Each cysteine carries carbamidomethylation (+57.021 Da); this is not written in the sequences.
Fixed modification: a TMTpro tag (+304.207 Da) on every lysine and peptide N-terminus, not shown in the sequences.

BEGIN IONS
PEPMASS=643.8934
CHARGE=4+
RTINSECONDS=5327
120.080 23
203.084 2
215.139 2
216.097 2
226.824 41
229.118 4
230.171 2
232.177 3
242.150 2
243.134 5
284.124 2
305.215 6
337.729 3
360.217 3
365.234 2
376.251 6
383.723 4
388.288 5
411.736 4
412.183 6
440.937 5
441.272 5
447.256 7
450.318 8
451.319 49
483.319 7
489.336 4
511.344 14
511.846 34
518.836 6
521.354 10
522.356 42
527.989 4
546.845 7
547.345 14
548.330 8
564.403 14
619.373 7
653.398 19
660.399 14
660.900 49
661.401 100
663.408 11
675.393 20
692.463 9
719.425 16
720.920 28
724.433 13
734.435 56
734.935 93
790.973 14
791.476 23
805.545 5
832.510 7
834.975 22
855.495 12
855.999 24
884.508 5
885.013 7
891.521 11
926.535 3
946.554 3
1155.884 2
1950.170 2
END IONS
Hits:
* ALADFAKDVEVLQIK 0.99
Modifications: only the fixed ones
Chemical formula: C100[13C]21H201N21[15N]6O32
Calculated mass: 2571.5458 Da
Mass error: -0.5 ppm
Intensity explained: 23%
Neutral mass: 2571.544 Da
Residues the ladder does not order: A3-D4, F5-K7, V9-E10
Ions assigned: 120.080 immonium F; 305.215 whole tag; 376.251 b1; 441.272 VEVL internal; 451.319 y1; 489.336 b2; 564.403 y2; 619.373 AKD internal; 663.408 b7^2; 675.393 b4; 692.463 y3; 720.920 b8^2; 805.545 y4; 834.975 b10^2; 884.508 b11^2; 885.013 b11^2 13C

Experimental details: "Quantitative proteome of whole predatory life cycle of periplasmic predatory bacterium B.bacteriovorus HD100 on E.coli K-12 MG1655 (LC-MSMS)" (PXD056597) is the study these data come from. Organism of origin: Bdellovibrio bacteriovorus HD100. Protease: trypsin. Which instrument? Orbitrap Fusion Lumos.